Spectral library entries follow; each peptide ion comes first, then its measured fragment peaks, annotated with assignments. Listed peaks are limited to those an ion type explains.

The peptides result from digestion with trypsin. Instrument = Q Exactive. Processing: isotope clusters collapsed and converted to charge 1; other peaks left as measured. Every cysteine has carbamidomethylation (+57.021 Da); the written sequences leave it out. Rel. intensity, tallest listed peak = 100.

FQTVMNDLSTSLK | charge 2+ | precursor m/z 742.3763
101.071 3 imm(Q)
104.053 2 imm(M)
120.081 100 imm(F)
129.102 10 y1-H2O+
130.086 7 y1-NH3+
147.112 9 y1+
173.128 8 int(TV-CO)
183.112 2 int(TV-H2O)
201.123 6 int(TV)
212.103 3 int(QT-H2O)
230.077 2 int(ND)
230.113 3 int(QT)
248.139 2 a2+
259.107 17 b2-NH3+
260.196 3 y2+
276.134 34 b2+
343.159 2 int(NDL)
347.228 7 y3+
359.169 16 b3-H2O+
361.119 3 int(MND)
377.181 8 b3+
448.276 5 y4+
458.240 3 b4-H2O+
535.309 8 y5+
648.389 6 y6+
763.410 4 y7+
877.458 13 y8+
1008.498 20 y9+
1107.567 9 y10+
1208.613 14 y11+
Est. probability: 99%

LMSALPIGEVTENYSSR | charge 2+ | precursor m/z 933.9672
104.053 4 imm(M)
136.075 8 imm(Y)
159.076 7 int(SA)
171.112 3 int(IG)
173.128 3 int(VT-CO)
175.118 8 y1+
183.148 29 int(LP-CO)
185.128 5 int(AL)
201.123 4 int(VT)
211.143 14 int(LP)
217.136 21 a2+
219.080 3 int(MS)
229.118 3 int(EV)
245.131 19 b2+
254.148 9 int(SAL-H2O)
272.106 15 int(MSA-H2O)
272.159 40 int(SAL)
282.179 4 int(ALP)
290.116 18 int(MSA)
314.153 18 b3-H2O+
332.162 11 b3+
349.180 3 y3+
375.205 16 a4+
385.189 26 b4-H2O+
397.205 5 int(PIGE)
403.199 24 b4+
488.291 10 a5+
498.274 4 b5-H2O+
512.241 5 y4+
516.284 3 b5+
626.285 11 y5+
732.858 3 y13++
755.328 5 y6+
856.376 15 y7+
955.436 13 y8+
1084.474 4 y9+
1141.505 26 y10+
1254.585 5 y11+
1334.617 3 y12-NH3+
1351.643 100 y12+
Est. probability: 99%

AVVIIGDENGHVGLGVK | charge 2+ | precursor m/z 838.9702
110.072 2 imm(H)
129.102 5 y1-H2O+
130.086 5 y1-NH3+
143.118 22 a2+
147.113 10 y1+
171.113 57 b2+
185.165 12 int(VI-CO)
195.088 1 int(GH)
199.144 2 int(VV)
199.180 7 int(II-CO)
213.160 10 int(VI)
227.175 2 int(II)
228.134 2 int(GLG)
246.181 2 y2+
270.181 100 b3+
284.197 7 int(IIG)
303.203 7 y3+
326.242 2 int(VII)
327.203 3 int(VGLG)
355.269 12 a4+
383.264 29 b4+
416.285 2 y4+
473.307 14 y5+
496.760 2 y10-NH3++
572.375 8 y6+
639.330 1 y13-NH3++
709.428 3 y7+
753.909 1 y15++
766.450 6 y8+
880.493 5 y9+
1009.526 4 y10+
1181.584 42 y12+
1294.671 12 y13+
1407.750 6 y14+
Est. probability: 99%

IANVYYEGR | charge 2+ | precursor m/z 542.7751
112.087 3 imm(R-NH3)
136.075 22 imm(Y)
157.133 44 a2+
158.092 12 y1-NH3+
175.119 16 y1+
185.128 42 b2+
186.087 16 int(AN)
186.123 36 int(NV-CO)
214.118 10 int(NV)
215.114 4 y2-NH3+
232.140 30 y2+
235.143 3 int(VY-CO)
263.138 2 int(VY)
285.156 6 int(ANV)
293.113 3 int(YE)
299.138 6 int(YY-CO)
299.170 37 b3+
327.131 5 int(YY)
344.154 4 y5++
350.134 2 int(YEG)
361.182 8 y3+
370.244 8 a4+
377.181 4 int(NVY)
398.241 3 b4+
507.219 3 y4-NH3+
524.245 38 y4+
670.283 5 y5-NH3+
687.307 100 y5+
786.375 26 y6+
883.389 8 y7-NH3+
900.417 49 y7+
954.429 6 y8-NH3+
971.453 32 y8+
Est. probability: 99%